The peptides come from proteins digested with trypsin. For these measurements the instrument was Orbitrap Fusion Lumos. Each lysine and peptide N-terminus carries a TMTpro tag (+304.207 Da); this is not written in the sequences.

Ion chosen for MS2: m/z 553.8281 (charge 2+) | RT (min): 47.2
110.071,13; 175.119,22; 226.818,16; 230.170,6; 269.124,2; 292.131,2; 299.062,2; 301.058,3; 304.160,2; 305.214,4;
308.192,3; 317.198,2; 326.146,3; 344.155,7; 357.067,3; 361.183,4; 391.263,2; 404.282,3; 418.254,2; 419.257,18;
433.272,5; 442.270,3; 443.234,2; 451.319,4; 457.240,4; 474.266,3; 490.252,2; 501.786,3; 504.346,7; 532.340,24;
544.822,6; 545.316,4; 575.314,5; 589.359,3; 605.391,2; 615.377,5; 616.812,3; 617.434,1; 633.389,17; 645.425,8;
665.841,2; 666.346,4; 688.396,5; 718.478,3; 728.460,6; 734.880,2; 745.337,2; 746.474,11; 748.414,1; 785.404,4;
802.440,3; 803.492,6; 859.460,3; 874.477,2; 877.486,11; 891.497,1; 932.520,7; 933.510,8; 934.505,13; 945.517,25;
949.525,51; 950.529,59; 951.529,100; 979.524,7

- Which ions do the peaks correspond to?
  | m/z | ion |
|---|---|
| 175.12 | y1 |
| 304.16 | y2 |
| 305.21 | intact tag |
| 344.16 | y3-NH3 |
| 361.18 | y3 |
| 391.26 | a1 |
| 419.26 | b1 |
| 457.24 | y4-NH3 |
| 474.27 | y4 |
| 504.35 | a2 |
| 532.34 | b2 |
| 544.82 | parent-H2O(2+) |
| 545.32 | parent-NH3(2+) |
| 575.31 | y5 |
| 605.39 | a3 |
| 615.38 | b3-H2O |
| 633.39 | b3 |
| 688.40 | y6 |
| 718.48 | a4 |
| 728.46 | b4-H2O |
| 746.47 | b4 |
| 803.49 | b5 |

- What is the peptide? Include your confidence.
  NLTIGER [0.99]

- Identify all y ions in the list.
  y1, y2, y3, y4, y5 and y6.